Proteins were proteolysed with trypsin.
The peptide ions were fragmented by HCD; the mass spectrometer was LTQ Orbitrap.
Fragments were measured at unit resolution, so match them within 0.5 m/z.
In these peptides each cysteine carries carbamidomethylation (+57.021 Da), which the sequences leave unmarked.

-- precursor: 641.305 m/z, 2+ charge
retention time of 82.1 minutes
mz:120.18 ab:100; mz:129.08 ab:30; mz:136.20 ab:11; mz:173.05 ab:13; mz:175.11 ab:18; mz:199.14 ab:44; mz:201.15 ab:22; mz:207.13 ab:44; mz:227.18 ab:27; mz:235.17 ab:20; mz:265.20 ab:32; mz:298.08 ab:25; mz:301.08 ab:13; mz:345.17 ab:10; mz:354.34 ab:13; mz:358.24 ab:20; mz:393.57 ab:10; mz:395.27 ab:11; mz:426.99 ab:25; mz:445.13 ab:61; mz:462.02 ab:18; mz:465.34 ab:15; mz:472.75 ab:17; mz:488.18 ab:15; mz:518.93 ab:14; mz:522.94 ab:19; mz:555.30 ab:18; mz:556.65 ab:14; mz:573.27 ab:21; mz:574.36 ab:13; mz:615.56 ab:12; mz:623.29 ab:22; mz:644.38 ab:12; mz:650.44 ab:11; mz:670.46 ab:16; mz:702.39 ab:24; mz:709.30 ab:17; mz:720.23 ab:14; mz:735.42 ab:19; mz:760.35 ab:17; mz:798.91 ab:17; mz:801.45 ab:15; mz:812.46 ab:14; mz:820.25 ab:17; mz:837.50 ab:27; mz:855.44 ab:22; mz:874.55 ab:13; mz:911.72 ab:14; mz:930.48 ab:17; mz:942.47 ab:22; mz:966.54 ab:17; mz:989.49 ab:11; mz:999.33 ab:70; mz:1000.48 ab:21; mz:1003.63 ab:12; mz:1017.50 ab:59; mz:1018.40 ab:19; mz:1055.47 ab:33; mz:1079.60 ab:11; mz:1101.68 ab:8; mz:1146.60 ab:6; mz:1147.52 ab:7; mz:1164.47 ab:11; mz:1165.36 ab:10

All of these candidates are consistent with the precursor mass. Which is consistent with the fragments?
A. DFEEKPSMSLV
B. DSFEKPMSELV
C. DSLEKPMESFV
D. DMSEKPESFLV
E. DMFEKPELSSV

C, sequence DSLEKPMESFV.

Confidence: very strong, 99%
Labelled peaks:
  120.18 immonium F
  175.11 a2
  265.20 y2
  298.08 b3-H2O
  445.13 b4
  555.30 b5-H2O
  573.27 b5
  670.46 b6
  709.30 y6
  801.45 b7
  837.50 y7
  930.48 b8
  966.54 y8
  989.49 a9
  1017.50 b9
  1018.40 b9 M+1
  1079.60 y9
  1146.60 b10-H2O
  1147.52 b10-NH3
  1164.47 b10
  1165.36 b10 M+1